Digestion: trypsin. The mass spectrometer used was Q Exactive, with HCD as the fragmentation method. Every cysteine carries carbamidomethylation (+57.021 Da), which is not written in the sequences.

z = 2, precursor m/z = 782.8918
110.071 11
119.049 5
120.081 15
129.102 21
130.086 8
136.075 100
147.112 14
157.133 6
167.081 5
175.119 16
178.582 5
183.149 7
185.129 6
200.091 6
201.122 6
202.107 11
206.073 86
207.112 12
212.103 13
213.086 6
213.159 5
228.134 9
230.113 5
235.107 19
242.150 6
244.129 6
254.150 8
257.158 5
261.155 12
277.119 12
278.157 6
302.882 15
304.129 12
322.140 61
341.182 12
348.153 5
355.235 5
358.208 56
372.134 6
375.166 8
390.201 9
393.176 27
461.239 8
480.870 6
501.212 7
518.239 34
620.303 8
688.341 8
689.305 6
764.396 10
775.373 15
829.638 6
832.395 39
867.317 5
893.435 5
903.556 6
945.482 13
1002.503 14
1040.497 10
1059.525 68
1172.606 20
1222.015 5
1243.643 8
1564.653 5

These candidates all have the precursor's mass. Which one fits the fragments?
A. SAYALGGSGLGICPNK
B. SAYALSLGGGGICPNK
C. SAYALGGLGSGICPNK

Option C, SAYALGGLGSGICPNK. Matching b and y ions: 13 for A, 10 for B and 15 for C.

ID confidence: firm, 99%
Fragment ions: y1-H2O+ 129.102, y1-NH3+ 130.086, imm. Y 136.075, y1+ 147.112, int. AL-CO 157.133, int. AL 185.129, int. AY-CO 207.112, int. PN 212.103, int. LGG 228.134, int. AY 235.107, int. ALG 242.150, y2-NH3+ 244.129, y2+ 261.155, b3-H2O+ 304.129, b3+ 322.140, y3-NH3+ 341.182, y3+ 358.208, int. CPN 372.134, b4-H2O+ 375.166, b4+ 393.176, y4-NH3+ 501.212, y4+ 518.239, b7+ 620.303, y6+ 688.341, y7+ 775.373, y8+ 832.395, y9+ 945.482, y10+ 1002.503, y11+ 1059.525, y12+ 1172.606, y13+ 1243.643